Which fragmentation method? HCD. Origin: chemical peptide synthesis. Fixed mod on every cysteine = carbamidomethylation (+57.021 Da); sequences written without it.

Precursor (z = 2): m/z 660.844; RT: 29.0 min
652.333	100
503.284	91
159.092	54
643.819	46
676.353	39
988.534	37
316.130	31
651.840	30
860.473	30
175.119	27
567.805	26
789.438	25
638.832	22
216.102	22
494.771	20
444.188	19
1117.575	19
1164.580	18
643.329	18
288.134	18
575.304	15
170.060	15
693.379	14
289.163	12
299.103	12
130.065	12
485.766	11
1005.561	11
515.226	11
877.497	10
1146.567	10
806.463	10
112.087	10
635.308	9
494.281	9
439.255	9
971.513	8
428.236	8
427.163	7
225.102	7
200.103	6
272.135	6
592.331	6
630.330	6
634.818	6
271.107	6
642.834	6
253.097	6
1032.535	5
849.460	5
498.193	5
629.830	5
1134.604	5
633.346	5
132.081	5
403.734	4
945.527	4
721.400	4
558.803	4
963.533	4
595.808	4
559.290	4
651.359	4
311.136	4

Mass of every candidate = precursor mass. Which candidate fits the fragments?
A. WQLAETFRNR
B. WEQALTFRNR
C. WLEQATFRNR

Option B: WEQALTFRNR. Compare the matched b and y ions: 9 for A, 17 for B and 8 for C.

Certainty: 0.99
Fragment matches: 112.087 -> imm R-NH3, 159.092 -> imm W, 175.119 -> y1, 200.103 -> internal QA, 272.135 -> y2-NH3, 288.134 -> a2, 289.163 -> y2, 316.130 -> b2, 403.734 -> y6 2+, 427.163 -> b3-NH3, 428.236 -> y3-NH3, 439.255 -> y7 2+, 444.188 -> b3, 494.281 -> y8-H2O 2+, 494.771 -> y8-NH3 2+, 503.284 -> y8 2+, 515.226 -> b4, 558.803 -> y9-H2O 2+, 559.290 -> y9-NH3 2+, 567.805 -> y9 2+, 575.304 -> y4-NH3, 592.331 -> y4, 651.840 -> precursor-H2O 2+, 652.333 -> precursor-NH3 2+, 676.353 -> y5-NH3, 693.379 -> y5, 789.438 -> y6-NH3, 806.463 -> y6, 860.473 -> y7-NH3, 877.497 -> y7, 988.534 -> y8-NH3, 1005.561 -> y8, 1032.535 -> b8, 1117.575 -> y9-NH3, 1134.604 -> y9, 1146.567 -> b9